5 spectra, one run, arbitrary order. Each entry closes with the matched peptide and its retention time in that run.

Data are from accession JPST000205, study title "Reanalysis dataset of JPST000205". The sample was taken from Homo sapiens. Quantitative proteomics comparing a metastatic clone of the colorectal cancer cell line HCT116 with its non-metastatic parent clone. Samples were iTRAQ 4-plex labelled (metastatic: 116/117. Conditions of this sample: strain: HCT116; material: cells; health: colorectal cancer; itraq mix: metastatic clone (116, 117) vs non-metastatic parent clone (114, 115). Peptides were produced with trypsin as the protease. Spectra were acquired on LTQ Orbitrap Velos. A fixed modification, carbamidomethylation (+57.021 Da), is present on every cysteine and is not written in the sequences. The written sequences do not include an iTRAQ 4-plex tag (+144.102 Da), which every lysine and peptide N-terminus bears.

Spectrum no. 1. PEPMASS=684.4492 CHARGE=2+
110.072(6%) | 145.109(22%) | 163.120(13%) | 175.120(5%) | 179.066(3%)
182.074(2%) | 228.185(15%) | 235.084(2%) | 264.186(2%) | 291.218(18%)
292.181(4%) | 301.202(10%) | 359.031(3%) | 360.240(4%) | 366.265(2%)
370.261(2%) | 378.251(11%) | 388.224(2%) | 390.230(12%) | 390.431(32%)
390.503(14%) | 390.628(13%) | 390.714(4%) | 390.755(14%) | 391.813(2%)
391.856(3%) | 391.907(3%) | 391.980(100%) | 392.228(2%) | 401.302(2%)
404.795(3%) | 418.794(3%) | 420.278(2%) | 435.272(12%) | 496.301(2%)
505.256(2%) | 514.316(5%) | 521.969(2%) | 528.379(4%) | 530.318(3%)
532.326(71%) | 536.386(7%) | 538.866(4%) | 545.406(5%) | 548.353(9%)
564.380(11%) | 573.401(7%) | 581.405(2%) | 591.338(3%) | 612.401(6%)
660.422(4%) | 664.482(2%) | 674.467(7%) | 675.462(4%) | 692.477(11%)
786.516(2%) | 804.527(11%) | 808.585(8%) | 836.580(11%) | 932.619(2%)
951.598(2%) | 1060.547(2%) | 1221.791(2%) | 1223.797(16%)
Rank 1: FKKPGSK
Confidence in the match: 99%
What each peak is: y4 532.33, tag ion 145.11, y1 291.22, y3 435.27, b2 564.38, y2 378.25, b3 836.58, y5 804.53, a3 808.59, a2 536.39, y4-H2O 514.32, y6++ 538.87, y2-H2O 360.24, b1 292.18, y5-H2O 786.52, a1 264.19
Elution time: 11.9 minutes

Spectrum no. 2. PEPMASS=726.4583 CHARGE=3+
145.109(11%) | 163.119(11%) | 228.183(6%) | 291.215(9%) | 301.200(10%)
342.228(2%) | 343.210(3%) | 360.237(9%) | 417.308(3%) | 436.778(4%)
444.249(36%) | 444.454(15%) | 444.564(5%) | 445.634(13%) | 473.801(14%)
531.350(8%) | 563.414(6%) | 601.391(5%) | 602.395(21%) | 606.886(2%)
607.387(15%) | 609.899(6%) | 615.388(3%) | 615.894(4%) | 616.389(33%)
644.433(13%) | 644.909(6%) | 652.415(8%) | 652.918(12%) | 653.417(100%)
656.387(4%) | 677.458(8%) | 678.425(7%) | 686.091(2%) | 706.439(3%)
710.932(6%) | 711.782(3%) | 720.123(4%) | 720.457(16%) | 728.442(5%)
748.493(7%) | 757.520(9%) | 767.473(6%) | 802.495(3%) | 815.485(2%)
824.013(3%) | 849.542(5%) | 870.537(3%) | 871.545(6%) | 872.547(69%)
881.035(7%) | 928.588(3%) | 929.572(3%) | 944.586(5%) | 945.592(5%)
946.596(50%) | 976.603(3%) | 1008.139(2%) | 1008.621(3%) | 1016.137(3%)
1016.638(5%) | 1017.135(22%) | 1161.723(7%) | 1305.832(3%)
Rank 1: KNILDSKPTANKK
Confidence in the match: 99%
What each peak is: y8++ 653.42, b5 872.55, y6 946.60, b7++ 616.39, parent-H2O+++ 720.46, b7-H2O++ 607.39, y6++ 473.80, b3 644.43, tag ion 145.11, y1 291.22, b4 757.52, int(SK) 360.24, b2 531.35, y3 677.46, y12++ 881.04, y4 748.49, y7++ 609.90, y2 563.41, y10++ 767.47, y8-NH3++ 644.91, y9++ 710.93, y5 849.54, y7-NH3++ 601.39, b5++ 436.78, int(PTANK) 656.39, b1 417.31, y6-NH3 929.57, y11++ 824.01, b9-H2O++ 706.44, y8 1305.83, y6-H2O 928.59, int(SK-H2O) 342.23
Elution time: 25.4 minutes

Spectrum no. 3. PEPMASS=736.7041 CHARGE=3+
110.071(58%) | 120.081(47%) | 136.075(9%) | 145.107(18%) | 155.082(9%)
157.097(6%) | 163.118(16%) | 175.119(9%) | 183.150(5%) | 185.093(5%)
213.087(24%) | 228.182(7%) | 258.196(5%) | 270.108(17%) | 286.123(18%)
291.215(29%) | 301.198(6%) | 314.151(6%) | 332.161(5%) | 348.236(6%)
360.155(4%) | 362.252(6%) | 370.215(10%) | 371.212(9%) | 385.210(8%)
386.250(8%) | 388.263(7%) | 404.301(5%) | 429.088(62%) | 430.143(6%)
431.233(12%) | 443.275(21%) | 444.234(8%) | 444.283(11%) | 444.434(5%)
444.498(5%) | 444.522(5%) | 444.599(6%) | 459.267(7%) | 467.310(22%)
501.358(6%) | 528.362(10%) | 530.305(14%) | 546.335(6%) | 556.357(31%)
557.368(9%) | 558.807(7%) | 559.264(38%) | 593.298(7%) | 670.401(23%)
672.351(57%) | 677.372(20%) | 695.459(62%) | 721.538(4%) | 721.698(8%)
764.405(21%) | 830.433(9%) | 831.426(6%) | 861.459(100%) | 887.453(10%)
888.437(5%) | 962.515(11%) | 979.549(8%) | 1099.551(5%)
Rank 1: LQGINCGPDFTPSFANLGR
Confidence in the match: 99%
What each peak is: y8 861.46, immonium F 120.08, b4 556.36, b5 670.40, b3 443.28, y7 764.41, y6 677.37, tag ion 145.11, int(GPD) 270.11, y5 530.31, y8++ 431.23, b3 iso1 444.28, b7 887.45, a4 528.36, y1 175.12, b6 830.43, b4 iso1 557.37, b2 386.25, y4 459.27, int(PSF-H2O) 314.15, b6 iso1 831.43, int(CGPD) 430.14, b1 258.20, int(PSF) 332.16, int(PDF) 360.16
Elution time: 95.6 minutes

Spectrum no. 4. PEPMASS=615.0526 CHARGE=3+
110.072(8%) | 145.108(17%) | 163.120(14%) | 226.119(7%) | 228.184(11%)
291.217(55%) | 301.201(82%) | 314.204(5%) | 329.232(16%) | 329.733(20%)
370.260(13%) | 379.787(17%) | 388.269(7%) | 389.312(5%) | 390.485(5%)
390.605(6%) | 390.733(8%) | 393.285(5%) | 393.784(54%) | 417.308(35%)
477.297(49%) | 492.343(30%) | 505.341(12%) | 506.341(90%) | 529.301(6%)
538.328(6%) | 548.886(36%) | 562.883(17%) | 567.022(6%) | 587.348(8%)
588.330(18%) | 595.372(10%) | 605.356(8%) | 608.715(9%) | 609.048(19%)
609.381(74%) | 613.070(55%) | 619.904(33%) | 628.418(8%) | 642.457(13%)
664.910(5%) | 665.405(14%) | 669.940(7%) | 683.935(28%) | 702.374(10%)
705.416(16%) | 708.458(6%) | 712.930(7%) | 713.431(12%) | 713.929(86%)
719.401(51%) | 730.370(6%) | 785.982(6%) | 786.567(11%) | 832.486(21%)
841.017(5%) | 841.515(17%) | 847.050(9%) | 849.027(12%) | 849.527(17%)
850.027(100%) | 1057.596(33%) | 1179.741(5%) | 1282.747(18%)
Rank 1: KPKPQINQWK
Confidence in the match: 99%
What each peak is: b5++ 506.34, y9++ 713.93, parent-NH3+++ 609.38, y1 291.22, b3++ 393.78, y4 719.40, y2 477.30, b1 417.31, b7++ 619.90, y7 1057.60, b8++ 683.94, y5 832.49, parent-H2O+++ 609.05, y3-NH3 588.33, tag ion 145.11, b6++ 562.88, y9-NH3++ 705.42, y8++ 665.41, int(PK) 370.26, b3 786.57, int(PKPQ) 595.37, y4-NH3 702.37, y3 605.36, y3-H2O 587.35, int(PQ) 226.12, int(PKPQI) 708.46, y7++ 529.30, a1 389.31
Elution time: 32.0 minutes

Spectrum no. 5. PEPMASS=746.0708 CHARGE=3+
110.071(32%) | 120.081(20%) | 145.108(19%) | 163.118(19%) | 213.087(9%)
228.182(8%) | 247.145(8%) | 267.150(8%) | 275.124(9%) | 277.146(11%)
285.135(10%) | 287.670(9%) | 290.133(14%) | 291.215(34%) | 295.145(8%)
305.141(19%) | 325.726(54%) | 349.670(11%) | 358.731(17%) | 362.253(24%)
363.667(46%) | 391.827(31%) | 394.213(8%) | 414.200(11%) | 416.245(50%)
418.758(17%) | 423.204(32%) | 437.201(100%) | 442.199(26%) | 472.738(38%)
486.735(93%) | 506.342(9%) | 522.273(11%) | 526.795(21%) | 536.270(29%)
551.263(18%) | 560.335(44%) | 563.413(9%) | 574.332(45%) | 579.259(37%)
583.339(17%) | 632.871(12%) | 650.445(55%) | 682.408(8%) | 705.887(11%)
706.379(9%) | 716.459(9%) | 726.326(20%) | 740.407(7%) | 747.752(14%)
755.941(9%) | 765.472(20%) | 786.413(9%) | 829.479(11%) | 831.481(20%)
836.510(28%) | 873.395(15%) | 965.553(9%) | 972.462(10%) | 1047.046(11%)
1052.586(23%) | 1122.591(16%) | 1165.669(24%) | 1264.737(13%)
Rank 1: CHHFFVVLSEADSKK
Confidence in the match: 99%
What each peak is: b5++ 437.20, b6++ 486.74, y3 650.45, y3++ 325.73, b4++ 363.67, y8-H2O++ 574.33, b3 579.26, y1 291.22, immonium H 110.07, b7++ 536.27, y5 836.51, b2 442.20, y8 1165.67, y7 1052.59, y7++ 526.80, b4 726.33, immonium F 120.08, y4 765.47, b1 305.14, tag ion 145.11, a3 551.26, y5++ 418.76, y8++ 583.34, b5 873.40, b3++ 290.13, y9 1264.74, y9++ 632.87, a1 277.15, y12++ 829.48, b6 972.46, int(HF) 285.14, y2 563.41, y6 965.55, y11++ 755.94, int(HH) 275.12, int(FFV) 394.21, y10++ 682.41, int(FF) 295.15, int(FV) 247.15, int(FF-CO) 267.15
Elution time: 55.5 minutes